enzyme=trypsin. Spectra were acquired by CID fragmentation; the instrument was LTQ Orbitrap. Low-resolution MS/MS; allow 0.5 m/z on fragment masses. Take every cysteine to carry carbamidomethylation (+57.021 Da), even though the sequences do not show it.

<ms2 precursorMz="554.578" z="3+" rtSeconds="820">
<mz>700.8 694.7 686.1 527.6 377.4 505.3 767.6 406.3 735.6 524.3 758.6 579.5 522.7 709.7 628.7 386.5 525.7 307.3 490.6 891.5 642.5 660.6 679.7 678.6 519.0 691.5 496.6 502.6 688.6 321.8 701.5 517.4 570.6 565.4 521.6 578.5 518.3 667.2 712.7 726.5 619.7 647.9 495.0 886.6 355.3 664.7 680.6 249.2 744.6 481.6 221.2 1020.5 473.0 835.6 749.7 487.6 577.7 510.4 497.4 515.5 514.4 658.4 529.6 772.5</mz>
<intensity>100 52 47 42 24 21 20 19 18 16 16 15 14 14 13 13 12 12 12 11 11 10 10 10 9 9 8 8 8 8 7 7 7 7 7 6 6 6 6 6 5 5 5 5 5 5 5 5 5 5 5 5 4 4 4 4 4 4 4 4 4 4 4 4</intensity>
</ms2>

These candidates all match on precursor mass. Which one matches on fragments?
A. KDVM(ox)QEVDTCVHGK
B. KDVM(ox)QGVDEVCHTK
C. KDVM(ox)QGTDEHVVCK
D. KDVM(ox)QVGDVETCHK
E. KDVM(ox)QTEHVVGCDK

C

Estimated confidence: almost certain
Fragment annotation:
mz,ion
505.3,y4
767.6,y13²⁺
406.3,y3
758.6,b13²⁺ or y13-H2O²⁺
579.5,b10²⁺
522.7,y9²⁺
386.5,y6²⁺
307.3,y2
891.5,b8
642.5,y5
660.6,y11²⁺
678.6,b12²⁺
886.6,y7
1020.5,b9
658.4,b6-NH3